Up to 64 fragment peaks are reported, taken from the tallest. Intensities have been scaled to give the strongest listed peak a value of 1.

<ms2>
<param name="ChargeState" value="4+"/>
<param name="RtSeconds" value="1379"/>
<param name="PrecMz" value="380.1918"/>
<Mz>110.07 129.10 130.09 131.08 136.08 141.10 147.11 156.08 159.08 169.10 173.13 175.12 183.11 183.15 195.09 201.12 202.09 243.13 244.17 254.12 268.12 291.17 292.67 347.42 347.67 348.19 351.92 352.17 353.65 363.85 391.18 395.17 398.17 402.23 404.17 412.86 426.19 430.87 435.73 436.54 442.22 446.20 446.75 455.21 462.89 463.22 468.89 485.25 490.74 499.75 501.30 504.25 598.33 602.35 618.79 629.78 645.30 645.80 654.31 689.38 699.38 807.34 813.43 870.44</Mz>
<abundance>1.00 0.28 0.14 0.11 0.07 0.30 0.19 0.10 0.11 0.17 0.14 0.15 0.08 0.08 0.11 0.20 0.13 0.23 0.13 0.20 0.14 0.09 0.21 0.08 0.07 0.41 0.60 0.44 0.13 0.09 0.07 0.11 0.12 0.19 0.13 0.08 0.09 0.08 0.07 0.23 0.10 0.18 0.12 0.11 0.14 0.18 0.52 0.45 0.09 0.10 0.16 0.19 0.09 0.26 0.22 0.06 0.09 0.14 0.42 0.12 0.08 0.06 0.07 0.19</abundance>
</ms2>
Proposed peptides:
- LPANDHGNTLHGGSK | very high, 99%
PTMs: none
Mass error: -0.1 ppm
Explained intensity: 61%
Bonds covered: 12 of 14
Neutral mass: 1516.738 Da
Order not shown by the fragments: N4-D5, G13-S14
Peak identities:
imm H 110.07
y14++++ 351.92
y14+++ 468.89
y5 485.25
y14++++ iso1 352.17
y13++ 654.31
y4 348.19
int PA-CO 141.10
y1-H2O 129.10
y13+++ 436.54
y5++ 243.13
y12++ 618.79
y9 870.44
y10++ 504.25
y1 147.11
int PA 169.10
y13-NH3++ 645.80
y1-NH3 130.09
int PAND 398.17
int HG 195.09
y3 291.17
y6 598.33
y13-H2O++ 645.30
y12+++ 412.86
y7 699.38
a2 183.15
y8 813.43
y9++ 435.73

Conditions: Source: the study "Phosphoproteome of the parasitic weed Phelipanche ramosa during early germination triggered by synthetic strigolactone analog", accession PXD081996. Conditions of this sample: organism: Phelipanche ramosa; material: seeds. Enzymatic digestion was performed using trypsin. The peptide ions were fragmented by HCD; the mass spectrometer was Orbitrap Exploris 240.